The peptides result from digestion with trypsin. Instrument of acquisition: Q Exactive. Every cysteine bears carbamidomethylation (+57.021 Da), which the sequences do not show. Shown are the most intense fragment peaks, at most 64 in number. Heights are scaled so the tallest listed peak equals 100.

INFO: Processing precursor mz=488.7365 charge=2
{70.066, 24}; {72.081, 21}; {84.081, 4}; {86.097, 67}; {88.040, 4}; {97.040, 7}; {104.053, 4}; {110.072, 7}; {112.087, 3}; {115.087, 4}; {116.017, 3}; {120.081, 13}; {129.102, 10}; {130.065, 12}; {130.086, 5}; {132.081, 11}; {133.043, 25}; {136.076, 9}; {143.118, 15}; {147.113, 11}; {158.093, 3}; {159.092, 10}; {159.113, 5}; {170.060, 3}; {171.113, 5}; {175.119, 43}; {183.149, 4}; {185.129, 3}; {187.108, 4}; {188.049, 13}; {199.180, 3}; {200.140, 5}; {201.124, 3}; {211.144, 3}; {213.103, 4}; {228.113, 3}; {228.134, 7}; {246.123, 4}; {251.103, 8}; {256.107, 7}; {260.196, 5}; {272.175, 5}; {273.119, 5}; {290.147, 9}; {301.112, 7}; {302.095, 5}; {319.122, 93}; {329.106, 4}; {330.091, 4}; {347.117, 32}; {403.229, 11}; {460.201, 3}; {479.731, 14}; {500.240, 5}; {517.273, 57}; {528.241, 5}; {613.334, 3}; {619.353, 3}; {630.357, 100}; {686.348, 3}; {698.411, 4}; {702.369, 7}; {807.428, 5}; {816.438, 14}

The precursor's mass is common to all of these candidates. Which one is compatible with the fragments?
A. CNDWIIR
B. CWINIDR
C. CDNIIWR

It's B: CWINIDR. b and y ions with a match: 2 for A, 8 for B and 2 for C.

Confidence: 0.99
Fragment matches: 175.119 y1+ | 290.147 y2+ | 403.229 y3+ | 517.273 y4+ | 630.357 y5+ | 816.438 y6+ | 347.117 b2+ | 460.201 b3+ | 158.093 y1-NH3+ | 273.119 y2-NH3+ | 613.334 y5-NH3+ | 329.106 b2-H2O+ | 133.043 a1+ | 319.122 a2+ | 479.731 parent-H2O++ | 200.140 internal-IN-CO | 228.134 internal-IN | 86.097 imm L/I | 88.040 imm D | 112.087 imm R-NH3 | 159.092 imm W